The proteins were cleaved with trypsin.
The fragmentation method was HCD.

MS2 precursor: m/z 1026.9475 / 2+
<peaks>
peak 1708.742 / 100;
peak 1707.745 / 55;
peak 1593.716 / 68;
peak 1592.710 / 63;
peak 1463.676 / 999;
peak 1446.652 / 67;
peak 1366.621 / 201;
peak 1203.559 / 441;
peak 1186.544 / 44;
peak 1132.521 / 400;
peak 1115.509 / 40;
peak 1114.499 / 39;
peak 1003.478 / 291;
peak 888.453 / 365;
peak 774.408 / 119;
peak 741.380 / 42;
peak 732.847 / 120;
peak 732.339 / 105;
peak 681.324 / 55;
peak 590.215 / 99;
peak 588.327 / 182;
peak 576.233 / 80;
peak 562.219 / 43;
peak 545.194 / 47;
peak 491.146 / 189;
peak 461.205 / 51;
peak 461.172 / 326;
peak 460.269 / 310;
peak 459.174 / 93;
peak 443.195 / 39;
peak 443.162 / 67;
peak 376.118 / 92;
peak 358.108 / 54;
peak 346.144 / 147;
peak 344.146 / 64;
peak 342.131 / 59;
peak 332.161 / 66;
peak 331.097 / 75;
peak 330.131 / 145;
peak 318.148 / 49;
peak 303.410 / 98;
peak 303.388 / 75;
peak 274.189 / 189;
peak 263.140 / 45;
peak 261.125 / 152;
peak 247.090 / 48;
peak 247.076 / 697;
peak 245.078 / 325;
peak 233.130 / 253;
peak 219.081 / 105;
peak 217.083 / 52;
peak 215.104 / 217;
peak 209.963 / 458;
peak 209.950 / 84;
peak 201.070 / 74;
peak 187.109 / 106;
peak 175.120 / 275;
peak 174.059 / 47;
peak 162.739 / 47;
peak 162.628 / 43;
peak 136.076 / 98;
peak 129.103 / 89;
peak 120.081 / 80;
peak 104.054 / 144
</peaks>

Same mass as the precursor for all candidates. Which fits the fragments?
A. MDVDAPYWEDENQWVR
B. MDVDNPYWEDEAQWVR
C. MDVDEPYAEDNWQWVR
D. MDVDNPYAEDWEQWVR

Candidate C.

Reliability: very strong
Matched peaks: [(1463.68, "y11"), (247.08, "b2"), (1203.56, "y9"), (1132.52, "y8"), (888.45, "y6"), (461.17, "b4"), (245.08, "int. DE"), (460.27, "y3"), (1003.48, "y7"), (175.12, "y1"), (233.13, "int. PY-CO"), (215.10, "int. DV"), (1366.62, "y10"), (274.19, "y2"), (588.33, "y4"), (261.13, "int. PY"), (346.14, "b3"), (330.13, "int. DVD"), (104.05, "immonium M"), (732.85, "y11++ isotope"), (774.41, "y5"), (187.11, "int. DV-CO"), (732.34, "y11++"), (219.08, "a2"), (1708.74, "y13 isotope"), (590.22, "b5"), (136.08, "immonium Y"), (459.17, "int. DVDE"), (576.23, "int. PYAED"), (1593.72, "y12 isotope"), (443.16, "b4-H2O"), (1446.65, "y11-NH3"), (332.16, "int. PYA"), (344.15, "int. VDE"), (1592.71, "y12"), (342.13, "int. DEP"), (1707.75, "y13"), (217.08, "int. DE-CO"), (461.21, "int. EPYA"), (318.15, "a3"), (562.22, "a5")]